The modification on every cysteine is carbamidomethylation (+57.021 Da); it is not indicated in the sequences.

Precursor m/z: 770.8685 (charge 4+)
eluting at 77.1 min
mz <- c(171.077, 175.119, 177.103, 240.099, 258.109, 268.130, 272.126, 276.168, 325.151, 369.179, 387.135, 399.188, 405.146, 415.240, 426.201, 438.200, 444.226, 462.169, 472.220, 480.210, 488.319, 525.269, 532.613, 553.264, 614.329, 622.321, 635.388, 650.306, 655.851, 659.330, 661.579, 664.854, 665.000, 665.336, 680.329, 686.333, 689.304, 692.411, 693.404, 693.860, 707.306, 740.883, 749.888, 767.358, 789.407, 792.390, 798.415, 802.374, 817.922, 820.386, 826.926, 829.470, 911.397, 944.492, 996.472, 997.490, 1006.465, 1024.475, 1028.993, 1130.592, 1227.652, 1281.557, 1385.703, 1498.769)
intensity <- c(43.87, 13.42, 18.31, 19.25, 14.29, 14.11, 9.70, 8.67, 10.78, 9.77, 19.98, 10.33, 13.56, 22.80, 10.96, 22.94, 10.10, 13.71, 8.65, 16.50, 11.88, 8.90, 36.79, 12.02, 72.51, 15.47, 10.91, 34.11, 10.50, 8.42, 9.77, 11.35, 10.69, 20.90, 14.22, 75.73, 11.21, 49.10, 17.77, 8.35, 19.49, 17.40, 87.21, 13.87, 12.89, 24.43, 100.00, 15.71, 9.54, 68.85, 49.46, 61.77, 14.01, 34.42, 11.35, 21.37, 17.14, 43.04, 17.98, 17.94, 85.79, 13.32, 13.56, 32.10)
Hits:
  GFP(ox)GPP(ox)GPDGLP(ox)GSM(ox)GPP(ox)GTPSVDHGFLVTR | 0.60
  another sequence or form | 0.40
Fragment ions: y15++ at 798.415, y14++ at 749.888, y11 at 1227.652, y20+++ at 686.333, y11++ at 614.329, y7 at 829.470, y16++ at 826.926, y6 at 692.411, internal P(ox)G at 171.077, b11 at 1024.475, y15+++ at 532.613, y8 at 944.492, y14 at 1498.769, internal P(ox)GPP(ox)G at 438.200, y7++ at 415.240, internal P(ox)GS-H2O at 240.099, a2 at 177.103, y20++ at 1028.993, y10 at 1130.592, y14-H2O++ at 740.883, b11-H2O at 1006.465, internal PP(ox)GPD at 480.210, internal P(ox)GS at 258.109, internal P(ox)GP at 268.130, b10 at 911.397, internal P(ox)GSM(ox)G at 462.169, internal P(ox)GSM(ox) at 405.146, y1 at 175.119, y15-H2O++ at 789.407, internal P(ox)GPDGL at 553.264, y4 at 488.319, y12++ at 664.854, y5 at 635.388, internal GPP(ox)G at 325.151, y12-H2O++ at 655.851, internal DGLP(ox) at 399.188, a5 at 444.226, internal PP(ox)GT at 369.179, internal P(ox)GT at 272.126, y16-H2O++ at 817.922, y2 at 276.168, b5 at 472.220

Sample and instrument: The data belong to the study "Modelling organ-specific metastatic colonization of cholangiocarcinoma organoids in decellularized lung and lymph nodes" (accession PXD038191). Derived from Homo sapiens. Recorded for this sample: material: decellularized lung tissue. enzyme=trypsin. Spectra were recorded on Orbitrap Fusion Lumos using HCD fragmentation.